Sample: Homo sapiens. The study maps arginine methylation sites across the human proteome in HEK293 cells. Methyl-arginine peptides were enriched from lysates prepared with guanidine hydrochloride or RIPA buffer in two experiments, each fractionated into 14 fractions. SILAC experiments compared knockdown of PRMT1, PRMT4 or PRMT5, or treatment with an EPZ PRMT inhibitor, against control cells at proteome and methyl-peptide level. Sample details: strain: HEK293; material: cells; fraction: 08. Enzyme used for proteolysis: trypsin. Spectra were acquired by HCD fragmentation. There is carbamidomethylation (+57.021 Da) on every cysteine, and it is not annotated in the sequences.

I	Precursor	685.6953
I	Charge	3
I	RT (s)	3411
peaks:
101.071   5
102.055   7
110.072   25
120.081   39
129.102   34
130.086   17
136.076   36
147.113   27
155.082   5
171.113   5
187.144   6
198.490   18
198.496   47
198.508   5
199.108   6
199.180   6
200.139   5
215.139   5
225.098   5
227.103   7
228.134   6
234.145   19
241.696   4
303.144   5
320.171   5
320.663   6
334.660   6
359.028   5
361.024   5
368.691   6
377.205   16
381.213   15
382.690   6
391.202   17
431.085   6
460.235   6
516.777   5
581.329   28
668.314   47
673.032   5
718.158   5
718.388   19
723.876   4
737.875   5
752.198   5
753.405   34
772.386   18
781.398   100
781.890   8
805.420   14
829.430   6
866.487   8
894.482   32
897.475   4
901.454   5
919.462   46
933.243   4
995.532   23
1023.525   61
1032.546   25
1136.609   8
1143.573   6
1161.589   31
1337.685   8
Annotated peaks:
147.113: y1 +K
234.145: y2 +S
381.213: y3 +F
581.329: y5 +SL
718.388: y6 +H
805.420: y7 +S
919.462: y8 +N
460.235: y8(2+)
1032.546: y9 +I
516.777: y9(2+)
1161.589: y10 +E
320.171: b2 +YR
668.314: b5 +YGQ
334.660: b5(2+)
781.398: b6 +L
391.202: b6(2+)
894.482: b7 +I
1023.525: b8 +E
1136.609: b9 +I
1337.685: b11 +NS
737.875: b12(2+) +H
129.102: y1-H2O
130.086: y1-NH3
901.454: y8-H2O
1143.573: y10-H2O
303.144: b2-NH3
382.690: b6-NH3(2+)
772.386: b13-H2O(2+)
753.405: a6
866.487: a7
995.532: a8
200.139: int. IN-CO
225.098: int. SH
228.134: int. IN
101.071: immonium Q
102.055: immonium E
110.072: immonium H
120.081: immonium F
136.076: immonium Y
Call: YRYGQLIEINSHSLFSK
How sure: very strong, 99%
Modified residues: none
Monoisotopic mass: 2054.0585 Da
Precursor mass error: +2.7 ppm
Matched intensity: 80%
Cleavages seen: 12 of 16
From protein: Pachytene checkpoint protein 2 homolog (TRIP13, Q15645)
Protein's organism: Homo sapiens
Order not shown by the fragments: Y1-R2, Y3-Q5, S13-L14